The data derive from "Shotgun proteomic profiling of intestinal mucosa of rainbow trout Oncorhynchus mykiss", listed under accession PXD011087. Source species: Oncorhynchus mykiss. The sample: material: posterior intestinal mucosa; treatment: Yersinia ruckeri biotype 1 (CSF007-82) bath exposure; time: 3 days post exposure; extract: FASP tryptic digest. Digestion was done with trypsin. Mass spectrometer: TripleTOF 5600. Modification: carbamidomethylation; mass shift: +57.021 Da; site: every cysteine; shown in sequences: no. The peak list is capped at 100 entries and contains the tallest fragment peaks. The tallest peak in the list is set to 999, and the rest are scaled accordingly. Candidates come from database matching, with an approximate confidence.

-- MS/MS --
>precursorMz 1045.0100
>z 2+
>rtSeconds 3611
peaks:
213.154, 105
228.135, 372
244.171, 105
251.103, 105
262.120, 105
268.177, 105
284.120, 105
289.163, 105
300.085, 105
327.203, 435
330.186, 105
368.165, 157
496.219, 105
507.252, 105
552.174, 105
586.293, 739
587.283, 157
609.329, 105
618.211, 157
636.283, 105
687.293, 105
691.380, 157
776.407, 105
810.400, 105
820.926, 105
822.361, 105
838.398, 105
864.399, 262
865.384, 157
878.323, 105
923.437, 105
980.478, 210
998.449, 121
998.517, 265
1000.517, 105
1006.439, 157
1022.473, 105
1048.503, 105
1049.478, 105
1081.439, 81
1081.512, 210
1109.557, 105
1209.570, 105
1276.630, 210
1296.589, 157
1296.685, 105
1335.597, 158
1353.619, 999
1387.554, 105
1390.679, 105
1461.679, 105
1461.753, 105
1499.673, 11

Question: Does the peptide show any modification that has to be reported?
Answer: None to report.

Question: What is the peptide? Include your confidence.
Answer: NIVVFYGSQTGTGEEFANR
Match probability: 90%

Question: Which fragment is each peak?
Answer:
228.135	b2
289.163	y2
327.203	b3
368.165	int(FYG)
776.407	b7-17
822.361	y7
923.437	y8
1081.512	y10
1109.557	b10
1209.570	y11
1296.589	y12
1335.597	y13-18
1353.619	y13

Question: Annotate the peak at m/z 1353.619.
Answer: The ion y13 gives the peak at m/z 1353.619; it corresponds to the last 13 residues (GSQTGTGEEFANR), charge 1+.

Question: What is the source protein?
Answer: NADPH--hemoprotein reductase (A0A8C7T2R1), residues 11 to 29 (not unique: other genes encoding it, 1).

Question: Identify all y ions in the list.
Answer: y2, y7, y8, y10, y11, y12 and y13.